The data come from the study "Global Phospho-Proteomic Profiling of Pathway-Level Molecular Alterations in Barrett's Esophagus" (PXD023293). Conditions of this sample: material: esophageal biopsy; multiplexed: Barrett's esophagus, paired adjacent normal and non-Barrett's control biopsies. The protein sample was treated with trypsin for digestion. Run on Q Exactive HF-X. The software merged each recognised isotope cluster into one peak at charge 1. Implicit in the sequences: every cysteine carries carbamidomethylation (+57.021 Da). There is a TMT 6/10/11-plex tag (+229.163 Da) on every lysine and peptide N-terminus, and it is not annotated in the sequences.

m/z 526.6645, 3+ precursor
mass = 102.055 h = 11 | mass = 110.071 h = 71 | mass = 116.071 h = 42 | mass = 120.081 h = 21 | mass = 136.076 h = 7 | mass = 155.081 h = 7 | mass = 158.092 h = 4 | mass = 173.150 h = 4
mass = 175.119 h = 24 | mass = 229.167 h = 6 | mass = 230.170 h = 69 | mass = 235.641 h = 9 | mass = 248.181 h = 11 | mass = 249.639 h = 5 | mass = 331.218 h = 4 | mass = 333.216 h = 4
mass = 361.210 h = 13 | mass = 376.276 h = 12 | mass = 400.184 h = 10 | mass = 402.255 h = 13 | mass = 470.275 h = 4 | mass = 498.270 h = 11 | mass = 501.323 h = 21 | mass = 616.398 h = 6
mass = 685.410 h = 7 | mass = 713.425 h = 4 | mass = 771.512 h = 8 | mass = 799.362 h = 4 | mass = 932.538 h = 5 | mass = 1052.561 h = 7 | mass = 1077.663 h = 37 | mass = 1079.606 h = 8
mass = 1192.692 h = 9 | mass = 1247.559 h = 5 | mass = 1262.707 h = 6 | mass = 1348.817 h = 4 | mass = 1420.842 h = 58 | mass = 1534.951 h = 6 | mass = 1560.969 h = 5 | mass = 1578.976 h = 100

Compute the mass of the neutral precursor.
It comes to 1576.972 Da, via (m/z − 1.00728) × 3.

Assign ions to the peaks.
y1 175.119; y7 1077.663; b1 331.218; b2 402.255; b3 501.323; b5 685.410; y1-17 158.092; y3-17 616.398; immonium F 120.081; intact tag 230.170

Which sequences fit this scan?
* TAVPSFLTKR	confident, 99%

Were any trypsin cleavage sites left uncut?
Uncut after K9; total 1.

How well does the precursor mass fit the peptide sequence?
The m/z calculates to 526.6642, so the error is +0.6 ppm.

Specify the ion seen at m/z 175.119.
The peak at m/z 175.119 is the ion y1, which here means the last residue (R), charge 1+.